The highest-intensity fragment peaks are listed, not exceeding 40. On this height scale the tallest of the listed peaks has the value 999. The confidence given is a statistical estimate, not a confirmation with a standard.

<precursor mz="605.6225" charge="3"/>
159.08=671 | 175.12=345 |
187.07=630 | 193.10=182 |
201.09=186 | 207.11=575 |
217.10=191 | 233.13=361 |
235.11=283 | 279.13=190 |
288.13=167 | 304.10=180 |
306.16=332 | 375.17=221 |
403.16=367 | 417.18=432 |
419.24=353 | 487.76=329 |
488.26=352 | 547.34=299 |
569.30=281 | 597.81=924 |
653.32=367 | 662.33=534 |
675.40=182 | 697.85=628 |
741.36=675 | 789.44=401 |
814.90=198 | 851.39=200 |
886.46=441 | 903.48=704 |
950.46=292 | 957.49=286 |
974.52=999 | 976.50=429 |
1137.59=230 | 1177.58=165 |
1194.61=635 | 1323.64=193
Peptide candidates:
1) GEFSADAYANNQKIMR, near certain
Modifications: none; Matched intensity: 68%; Backbone bonds with an ion: 13 of 15; Observed mass: 1813.846 Da
Ions assigned: 175.12 y1; 306.16 y2; 419.24 y3; 547.34 y4; 675.40 y5; 789.44 y6; 903.48 y7; 974.52 y8; 487.76 y8 2+; 1137.59 y9; 569.30 y9 2+; 1323.64 y11; 662.33 y11 2+; 697.85 y12 2+; 741.36 y13 2+; 814.90 y14 2+; 187.07 b2; 886.46 y7-NH3; 957.49 y8-NH3; 653.32 y11-H2O 2+; 403.16 b4-H2O; 159.08 a2; 207.11 int(FS-CO); 217.10 int(FS-H2O); 235.11 int(FS)

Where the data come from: Recorded for this sample: organism: Pseudodiploria strigosa; material: coral nubbin (tissue with skeleton). The enzyme used for digestion was trypsin. Spectra from Orbitrap Fusion Lumos.